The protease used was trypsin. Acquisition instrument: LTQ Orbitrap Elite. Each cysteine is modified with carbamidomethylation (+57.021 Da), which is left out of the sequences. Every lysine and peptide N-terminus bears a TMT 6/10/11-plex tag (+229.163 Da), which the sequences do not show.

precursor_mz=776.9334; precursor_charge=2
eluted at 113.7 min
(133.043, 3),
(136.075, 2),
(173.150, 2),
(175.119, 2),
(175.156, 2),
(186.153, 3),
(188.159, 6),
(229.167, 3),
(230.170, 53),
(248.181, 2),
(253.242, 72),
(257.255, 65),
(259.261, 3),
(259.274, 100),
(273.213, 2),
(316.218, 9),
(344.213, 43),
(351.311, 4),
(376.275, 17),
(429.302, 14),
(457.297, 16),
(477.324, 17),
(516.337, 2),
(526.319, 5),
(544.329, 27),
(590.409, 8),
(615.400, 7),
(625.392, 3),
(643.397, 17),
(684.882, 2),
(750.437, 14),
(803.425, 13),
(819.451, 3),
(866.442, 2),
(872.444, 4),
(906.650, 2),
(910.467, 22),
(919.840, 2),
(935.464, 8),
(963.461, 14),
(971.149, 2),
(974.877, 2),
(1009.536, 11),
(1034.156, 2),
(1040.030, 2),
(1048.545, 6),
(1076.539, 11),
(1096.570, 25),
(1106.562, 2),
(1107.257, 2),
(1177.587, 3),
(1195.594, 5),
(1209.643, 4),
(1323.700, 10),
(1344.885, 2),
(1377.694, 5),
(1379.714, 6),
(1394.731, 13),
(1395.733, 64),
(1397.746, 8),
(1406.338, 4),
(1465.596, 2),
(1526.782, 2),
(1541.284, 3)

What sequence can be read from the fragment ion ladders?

The precursor ion at m/z 776.9334 carries charge 2+, so its neutral mass is 1551.852 Da.

From a start of water plus a proton (19.018), the y ions read from the C-terminal end:
y1 376.275: +357.257 = K(+229.16)
y2 477.324: +101.049 = T
y3 590.409: +113.085 = L/I
y4 750.437: +160.028 = C(+57.02)
y5 910.467: +160.030 = C(+57.02)
y6 1009.536: +99.069 = V
y7 1096.570: +87.034 = S
y8 1209.643: +113.073 = L/I
Spacing between the final y ion and MH+: 343.22 = N with the terminal +229.16

Start at 1.007 (a proton) and follow the b series from the N-terminus:
b1 344.213: +343.206 = N with the terminal +229.16
b2 457.297: +113.084 = L/I
b3 544.329: +87.032 = S
b4 643.397: +99.068 = V
b5 803.425: +160.028 = C(+57.02)
b6 963.461: +160.036 = C(+57.02)
b7 1076.539: +113.078 = L/I
b8 1177.587: +101.048 = T
Delta (MH+ - H2O - last b): 357.26 = K(+229.16)

The matching peptide is NISVCCLTK; 1551.852 Da is its calculated mass. These steps cannot tell L from I.

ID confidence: near certain
Identified fragments:
- 376.275: y1
- 477.324: y2
- 590.409: y3
- 750.437: y4
- 910.467: y5
- 1009.536: y6
- 1096.570: y7
- 1209.643: y8
- 344.213: b1
- 457.297: b2
- 544.329: b3
- 643.397: b4
- 803.425: b5
- 963.461: b6
- 1076.539: b7
- 1177.587: b8
- 526.319: b3-H2O
- 625.392: b4-H2O
- 316.218: a1
- 429.302: a2
- 516.337: a3
- 615.400: a4
- 935.464: a6
- 1048.545: a7
- 133.043: imm(C(cam))
- 230.170: tag ion